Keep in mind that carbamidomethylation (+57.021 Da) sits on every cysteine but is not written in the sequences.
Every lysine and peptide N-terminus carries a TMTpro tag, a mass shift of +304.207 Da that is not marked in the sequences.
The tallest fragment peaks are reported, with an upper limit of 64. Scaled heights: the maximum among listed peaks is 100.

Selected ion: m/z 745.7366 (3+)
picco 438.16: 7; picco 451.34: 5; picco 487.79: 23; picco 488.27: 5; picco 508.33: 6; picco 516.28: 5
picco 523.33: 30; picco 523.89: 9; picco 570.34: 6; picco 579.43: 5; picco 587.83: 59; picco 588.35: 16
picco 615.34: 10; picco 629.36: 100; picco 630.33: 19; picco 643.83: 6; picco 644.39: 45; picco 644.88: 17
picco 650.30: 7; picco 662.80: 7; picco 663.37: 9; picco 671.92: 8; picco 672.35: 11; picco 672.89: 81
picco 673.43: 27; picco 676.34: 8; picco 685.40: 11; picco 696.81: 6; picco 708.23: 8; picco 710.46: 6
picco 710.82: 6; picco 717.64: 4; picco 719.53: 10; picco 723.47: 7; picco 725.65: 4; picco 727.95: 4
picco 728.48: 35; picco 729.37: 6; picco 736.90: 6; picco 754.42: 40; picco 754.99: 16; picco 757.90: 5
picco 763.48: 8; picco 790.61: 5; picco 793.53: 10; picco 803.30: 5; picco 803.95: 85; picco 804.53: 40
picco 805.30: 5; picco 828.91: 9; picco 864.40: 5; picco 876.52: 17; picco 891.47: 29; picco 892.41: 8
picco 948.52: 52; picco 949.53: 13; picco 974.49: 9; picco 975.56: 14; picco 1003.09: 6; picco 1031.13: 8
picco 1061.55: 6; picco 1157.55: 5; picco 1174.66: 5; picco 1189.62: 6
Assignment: AAVEEAVAELGYVPNTAAR - 0.90
Theoretical neutral mass: 2234.1868 Da
Share of listed intensity explained: 60%
Bond coverage: 7 of 18
Protein's organism: Streptomyces formicae
Precursor neutral mass: 2234.188 Da
Stretches of unproven order: A1-V7, A8-E9, P14-A18
Peak identities: 487.79 is b7^2 | 587.83 is b9^2 | 629.36 is y6 | 630.33 is y6 isotope | 644.39 is b10^2 | 672.89 is b11^2 | 710.46 is y7-H2O | 728.48 is y7 | 729.37 is y7 isotope | 754.42 is b12^2 | 803.95 is b13^2 | 891.47 is y8 | 892.41 is y8 isotope | 948.52 is y9 | 949.53 is y9 isotope | 974.49 is b7 | 1031.13 is b18^2 | 1061.55 is y10 | 1174.66 is b9

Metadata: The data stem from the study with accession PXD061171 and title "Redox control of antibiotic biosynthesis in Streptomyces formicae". Origin (species): Streptomyces formicae. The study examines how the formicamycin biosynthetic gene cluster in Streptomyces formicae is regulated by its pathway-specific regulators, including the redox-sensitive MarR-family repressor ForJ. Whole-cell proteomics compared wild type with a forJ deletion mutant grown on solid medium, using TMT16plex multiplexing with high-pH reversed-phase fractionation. Enzyme used for proteolysis: trypsin. Recorded with CID fragmentation (instrument: Orbitrap Eclipse). The fragment scans are low resolution (about ±0.5 m/z).